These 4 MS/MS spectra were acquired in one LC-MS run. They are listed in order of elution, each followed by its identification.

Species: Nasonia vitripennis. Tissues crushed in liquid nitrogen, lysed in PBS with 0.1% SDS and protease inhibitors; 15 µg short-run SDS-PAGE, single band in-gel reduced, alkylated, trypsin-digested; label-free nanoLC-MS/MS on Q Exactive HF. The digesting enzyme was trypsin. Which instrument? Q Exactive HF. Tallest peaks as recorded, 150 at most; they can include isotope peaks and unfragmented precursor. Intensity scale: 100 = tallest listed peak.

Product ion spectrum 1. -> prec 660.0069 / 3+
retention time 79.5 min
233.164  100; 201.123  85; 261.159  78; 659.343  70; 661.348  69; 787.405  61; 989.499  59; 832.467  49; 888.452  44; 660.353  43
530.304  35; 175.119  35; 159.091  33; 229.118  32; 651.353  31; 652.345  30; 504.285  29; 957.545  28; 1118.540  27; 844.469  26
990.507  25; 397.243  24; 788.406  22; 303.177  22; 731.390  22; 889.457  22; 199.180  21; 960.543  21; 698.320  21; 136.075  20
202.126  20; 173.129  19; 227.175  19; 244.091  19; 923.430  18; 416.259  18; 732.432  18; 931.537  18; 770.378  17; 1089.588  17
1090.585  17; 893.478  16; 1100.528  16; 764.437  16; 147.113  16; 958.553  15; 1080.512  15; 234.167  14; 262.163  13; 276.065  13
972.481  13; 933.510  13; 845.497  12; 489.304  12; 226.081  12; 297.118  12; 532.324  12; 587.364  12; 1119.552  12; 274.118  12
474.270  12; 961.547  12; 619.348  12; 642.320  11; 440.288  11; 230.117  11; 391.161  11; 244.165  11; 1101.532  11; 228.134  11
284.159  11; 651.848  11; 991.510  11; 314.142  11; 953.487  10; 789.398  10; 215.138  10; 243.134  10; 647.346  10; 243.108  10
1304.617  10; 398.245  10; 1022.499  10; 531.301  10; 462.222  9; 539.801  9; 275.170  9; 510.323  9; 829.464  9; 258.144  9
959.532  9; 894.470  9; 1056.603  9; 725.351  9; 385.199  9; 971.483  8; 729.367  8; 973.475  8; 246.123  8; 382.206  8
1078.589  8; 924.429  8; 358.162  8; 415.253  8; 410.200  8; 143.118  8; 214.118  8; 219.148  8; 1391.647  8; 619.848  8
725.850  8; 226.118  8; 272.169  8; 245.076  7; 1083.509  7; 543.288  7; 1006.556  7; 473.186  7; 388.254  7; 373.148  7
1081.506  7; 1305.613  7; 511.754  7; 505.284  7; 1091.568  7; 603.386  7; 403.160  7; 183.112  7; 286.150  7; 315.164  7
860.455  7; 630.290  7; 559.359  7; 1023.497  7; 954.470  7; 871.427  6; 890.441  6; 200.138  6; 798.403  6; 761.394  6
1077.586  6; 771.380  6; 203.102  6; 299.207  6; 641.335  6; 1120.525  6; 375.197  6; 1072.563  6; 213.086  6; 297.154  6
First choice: LFVGGLSWETTQENLQR 99%
What each peak is: immonium W (159.09) | y1 (175.12) | int VGG (214.12) | int GGL (228.13) | a2 (233.16) | a2 isotope (234.17) | int GLS (258.14) | b2 (261.16) | b2 isotope (262.16) | y2-17 (286.15) | y2 (303.18) | int GGLS (315.16) | y6-18(2+) (385.20) | int SWE (403.16) | y3 (416.26) | b5 (474.27) | y4 (530.30) | y5-18 (641.34) | y5-17 (642.32) | y6-17 (770.38) | y6-17 isotope (771.38) | y6 (787.41) | y6 isotope (788.41) | y7-17 (871.43) | y7 (888.45) | y7 isotope (889.46) | y8-17 (972.48) | b9 (989.50) | b9 isotope (990.51) | b9 2nd isotope (991.51) | y9-18 (1100.53) | y9-18 isotope (1101.53) | y9 (1118.54) | y9 isotope (1119.55) | y10 (1304.62) | y10 isotope (1305.61) | y11 (1391.65)
Probably co-isolated: DLEDLELTIQK (2+, m/z 658.85): y1 (147.11) | b2 (229.12) | y2 (275.17) | b3 (358.16) | y3 (388.25) | b4 (473.19) | y4 (489.30)

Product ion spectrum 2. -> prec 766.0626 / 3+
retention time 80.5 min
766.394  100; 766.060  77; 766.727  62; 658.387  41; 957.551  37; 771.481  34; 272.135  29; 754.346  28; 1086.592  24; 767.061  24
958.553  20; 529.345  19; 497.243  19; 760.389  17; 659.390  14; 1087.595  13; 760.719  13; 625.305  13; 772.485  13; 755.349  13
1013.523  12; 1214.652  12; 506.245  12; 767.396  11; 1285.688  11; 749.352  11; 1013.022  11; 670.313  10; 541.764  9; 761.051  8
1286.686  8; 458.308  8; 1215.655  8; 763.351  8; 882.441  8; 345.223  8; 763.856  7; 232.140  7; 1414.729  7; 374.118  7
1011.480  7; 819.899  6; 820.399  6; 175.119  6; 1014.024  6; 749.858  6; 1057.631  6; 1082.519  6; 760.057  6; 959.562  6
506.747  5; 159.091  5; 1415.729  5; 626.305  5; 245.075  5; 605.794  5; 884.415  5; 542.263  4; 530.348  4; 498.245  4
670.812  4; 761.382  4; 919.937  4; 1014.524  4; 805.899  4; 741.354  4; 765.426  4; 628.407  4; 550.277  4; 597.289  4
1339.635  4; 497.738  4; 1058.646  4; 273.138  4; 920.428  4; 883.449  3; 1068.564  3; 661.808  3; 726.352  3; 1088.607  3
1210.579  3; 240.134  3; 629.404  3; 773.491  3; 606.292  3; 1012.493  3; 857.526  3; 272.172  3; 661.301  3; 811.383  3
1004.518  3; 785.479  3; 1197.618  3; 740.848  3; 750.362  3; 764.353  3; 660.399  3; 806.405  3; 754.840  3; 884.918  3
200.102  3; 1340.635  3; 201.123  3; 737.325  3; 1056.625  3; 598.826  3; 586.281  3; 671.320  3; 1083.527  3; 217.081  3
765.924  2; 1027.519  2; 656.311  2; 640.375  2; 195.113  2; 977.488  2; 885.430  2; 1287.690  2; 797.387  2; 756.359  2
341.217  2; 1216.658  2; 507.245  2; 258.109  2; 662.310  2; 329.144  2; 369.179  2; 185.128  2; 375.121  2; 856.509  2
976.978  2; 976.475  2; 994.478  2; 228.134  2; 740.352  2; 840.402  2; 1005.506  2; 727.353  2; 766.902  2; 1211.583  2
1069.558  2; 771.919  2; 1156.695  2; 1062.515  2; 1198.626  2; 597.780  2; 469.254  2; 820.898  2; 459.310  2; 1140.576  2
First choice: RDPQQEKEAQEWIEAIIGR 99%
What each peak is: immonium W (159.09) | y1 (175.12) | int AI (185.13) | int AQ (200.10) | y2 (232.14) | int QE (258.11) | b2 (272.14) | b2 isotope (273.14) | int EAQ (329.14) | y3 (345.22) | y4 (458.31) | y4 isotope (459.31) | a4 (469.25) | b4 (497.24) | b4 isotope (498.25) | b8(2+) (506.25) | b8(2+) isotope (506.75) | b8(2+) 2nd isotope (507.25) | y5 (529.35) | y5 isotope (530.35) | b9(2+) (541.76) | b9(2+) isotope (542.26) | y10-18(2+) (598.83) | b10(2+) (605.79) | b10(2+) isotope (606.29) | b5 (625.31) | b5 isotope (626.31) | y6-18 (640.38) | y6 (658.39) | y6 isotope (659.39) | y6 2nd isotope (660.40) | b11(2+) (670.31) | b11(2+) isotope (670.81) | b11(2+) 2nd isotope (671.32) | a6 (726.35) | a6 isotope (727.35) | b6-17 (737.33) | int PQQEKE (740.35) | b6 (754.35) | b6 isotope (755.35) | b6 2nd isotope (756.36) | prec-18(3+) (760.06) | prec-17(3+) (760.39) | prec-17(3+) isotope (760.72) | prec-17(3+) 2nd isotope (761.05) | prec-17(3+) 3rd isotope (761.38) | b12(2+) (763.35) | b12(2+) isotope (763.86) | b12(2+) 2nd isotope (764.35) | prec(3+) (766.06) | prec(3+) isotope (766.39) | prec(3+) 2nd isotope (766.73) | prec(3+) 3rd isotope (767.06) | y13(2+) (771.92) | b13-17(2+) (811.38) | b13(2+) (819.90) | b13(2+) isotope (820.40) | b13(2+) 2nd isotope (820.90) | b7 (882.44) | b7 isotope (883.45) | b14(2+) (884.42) | b14(2+) isotope (884.92) | b15(2+) (919.94) | y8 (957.55) | y8 isotope (958.55) | y8 2nd isotope (959.56) | b16(2+) (976.48) | b16(2+) isotope (976.98) | b16(2+) 2nd isotope (977.49) | b8 (1011.48) | y17(2+) (1013.02) | y17(2+) isotope (1013.52) | y17(2+) 2nd isotope (1014.02) | y17(2+) 3rd isotope (1014.52) | b9 (1082.52) | b9 isotope (1083.53) | y9 (1086.59) | y9 isotope (1087.60) | y9 2nd isotope (1088.61) | y10-17 (1197.62) | y10-17 isotope (1198.63) | b10 (1210.58) | b10 isotope (1211.58) | y10 (1214.65) | y10 isotope (1215.66) | y10 2nd isotope (1216.66) | y11 (1285.69) | y11 isotope (1286.69) | y11 2nd isotope (1287.69) | y12 (1414.73) | y12 isotope (1415.73)

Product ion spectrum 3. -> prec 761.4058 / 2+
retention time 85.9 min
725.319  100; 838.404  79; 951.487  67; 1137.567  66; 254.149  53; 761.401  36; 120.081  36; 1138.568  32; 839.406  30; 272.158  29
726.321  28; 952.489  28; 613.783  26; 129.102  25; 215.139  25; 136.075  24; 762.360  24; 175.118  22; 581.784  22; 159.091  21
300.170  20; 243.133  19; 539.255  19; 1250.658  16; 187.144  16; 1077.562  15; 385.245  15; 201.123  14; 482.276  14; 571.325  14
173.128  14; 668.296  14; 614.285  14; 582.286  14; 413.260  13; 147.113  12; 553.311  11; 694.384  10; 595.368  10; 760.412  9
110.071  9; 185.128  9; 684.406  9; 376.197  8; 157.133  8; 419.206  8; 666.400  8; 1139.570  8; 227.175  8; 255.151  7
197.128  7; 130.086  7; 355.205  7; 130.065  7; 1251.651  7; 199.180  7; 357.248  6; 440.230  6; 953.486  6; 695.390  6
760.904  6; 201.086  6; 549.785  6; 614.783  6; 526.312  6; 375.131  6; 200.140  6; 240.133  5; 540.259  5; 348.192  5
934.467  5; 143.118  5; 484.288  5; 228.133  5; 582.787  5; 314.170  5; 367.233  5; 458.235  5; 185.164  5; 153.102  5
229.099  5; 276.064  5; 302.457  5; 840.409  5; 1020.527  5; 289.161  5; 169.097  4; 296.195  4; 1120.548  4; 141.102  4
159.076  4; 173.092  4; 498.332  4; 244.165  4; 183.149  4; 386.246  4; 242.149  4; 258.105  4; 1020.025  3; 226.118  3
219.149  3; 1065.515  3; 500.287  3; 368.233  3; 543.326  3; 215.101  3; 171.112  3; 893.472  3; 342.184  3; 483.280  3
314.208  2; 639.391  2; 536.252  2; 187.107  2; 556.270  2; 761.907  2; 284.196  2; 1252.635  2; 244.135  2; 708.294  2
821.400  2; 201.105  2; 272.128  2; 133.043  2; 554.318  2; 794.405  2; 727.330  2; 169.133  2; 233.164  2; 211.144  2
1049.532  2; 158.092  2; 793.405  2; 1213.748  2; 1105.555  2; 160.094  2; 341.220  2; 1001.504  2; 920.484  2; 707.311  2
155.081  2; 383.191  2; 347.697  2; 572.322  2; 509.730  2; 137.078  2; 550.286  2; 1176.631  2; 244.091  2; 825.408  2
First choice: ASILWLLGEYSNR 99%
What each peak is: immonium Y (136.08) | immonium Y isotope (137.08) | int LG-28 (143.12) | y1-17 (158.09) | b2 (159.08) | immonium W (159.09) | immonium W isotope (160.09) | int LG (171.11) | int SI-28 (173.13) | y1 (175.12) | int IL-28 (199.18) | int SI (201.12) | int IL (227.18) | a3 (244.17) | b3-18 (254.15) | b3-18 isotope (255.15) | b3 (272.16) | int LLG (284.20) | y2 (289.16) | int SIL-18 (296.20) | int LW (300.17) | int SIL (314.21) | a4 (357.25) | b4-18 (367.23) | b4-18 isotope (368.23) | y3 (376.20) | b4 (385.25) | b4 isotope (386.25) | int SILW (500.29) | y4 (539.26) | y4 isotope (540.26) | a5 (543.33) | b5-18 (553.31) | b5-18 isotope (554.32) | b5 (571.33) | b6-18 (666.40) | y5 (668.30) | b6 (684.41) | y6-18 (707.31) | y6-17 (708.29) | y6 (725.32) | y6 isotope (726.32) | y6 2nd isotope (727.33) | prec(2+) (761.40) | prec(2+) isotope (761.91) | y7 (838.40) | y7 isotope (839.41) | y7 2nd isotope (840.41) | y8-17 (934.47) | y8 (951.49) | y8 isotope (952.49) | y8 2nd isotope (953.49) | y9-17 (1120.55) | y9 (1137.57) | y9 isotope (1138.57) | y9 2nd isotope (1139.57) | y10 (1250.66) | y10 isotope (1251.65)

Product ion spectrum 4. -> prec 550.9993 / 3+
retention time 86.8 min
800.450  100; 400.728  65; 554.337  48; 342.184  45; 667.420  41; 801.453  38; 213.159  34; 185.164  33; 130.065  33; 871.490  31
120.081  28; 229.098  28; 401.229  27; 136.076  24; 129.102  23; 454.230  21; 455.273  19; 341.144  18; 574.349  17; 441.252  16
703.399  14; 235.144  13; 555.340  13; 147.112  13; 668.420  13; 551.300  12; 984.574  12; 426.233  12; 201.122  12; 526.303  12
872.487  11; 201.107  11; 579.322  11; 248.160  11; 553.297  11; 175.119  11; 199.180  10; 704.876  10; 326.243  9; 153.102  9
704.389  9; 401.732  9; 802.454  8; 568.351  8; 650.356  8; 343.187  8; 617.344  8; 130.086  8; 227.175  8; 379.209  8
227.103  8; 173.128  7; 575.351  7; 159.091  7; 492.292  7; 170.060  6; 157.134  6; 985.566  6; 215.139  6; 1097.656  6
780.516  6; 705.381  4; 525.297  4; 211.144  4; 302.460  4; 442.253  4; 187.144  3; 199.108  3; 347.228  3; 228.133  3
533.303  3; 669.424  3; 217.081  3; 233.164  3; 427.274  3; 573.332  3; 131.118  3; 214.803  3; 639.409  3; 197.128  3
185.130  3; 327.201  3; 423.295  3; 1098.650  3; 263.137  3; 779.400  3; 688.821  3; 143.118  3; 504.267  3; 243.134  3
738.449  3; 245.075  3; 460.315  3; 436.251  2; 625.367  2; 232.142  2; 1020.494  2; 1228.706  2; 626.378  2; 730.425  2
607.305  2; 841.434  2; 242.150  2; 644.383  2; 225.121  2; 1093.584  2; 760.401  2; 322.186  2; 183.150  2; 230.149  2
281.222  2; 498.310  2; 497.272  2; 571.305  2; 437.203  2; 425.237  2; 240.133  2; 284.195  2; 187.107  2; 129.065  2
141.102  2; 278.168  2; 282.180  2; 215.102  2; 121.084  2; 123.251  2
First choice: VLIPMLLAPENLVTK 99%
What each peak is: y1-18 (129.10) | y1-17 (130.09) | y1 (147.11) | int LA-28 (157.13) | int VT-28 (173.13) | int IP-28 (183.15) | int LA (185.13) | a2 (185.16) | int PE-28 (199.11) | int LI-28 (199.18) | int PM-28 (201.11) | int VT (201.12) | int IP (211.14) | b2 (213.16) | int PE (227.10) | int LI (227.18) | int NL (228.13) | int PM (229.10) | y2-18 (230.15) | y2 (248.16) | int LAP (282.18) | b3 (326.24) | int NLV (327.20) | int PEN (341.14) | int IPM (342.18) | int IPM isotope (343.19) | y3 (347.23) | y7(2+) (400.73) | y7(2+) isotope (401.23) | y7(2+) 2nd isotope (401.73) | b4 (423.30) | y8(2+) (436.25) | int PENL (454.23) | y4 (460.32) | int PMLLA (526.30) | int PENLV (553.30) | b5 (554.34) | b5 isotope (555.34) | y5 (574.35) | y5 isotope (575.35) | b6 (667.42) | b6 isotope (668.42) | b6 2nd isotope (669.42) | y6 (703.40) | b7 (780.52) | y7 (800.45) | y7 isotope (801.45) | y7 2nd isotope (802.45) | y8 (871.49) | y8 isotope (872.49) | y9 (984.57) | y10 (1097.66) | y10 isotope (1098.65) | y11 (1228.71)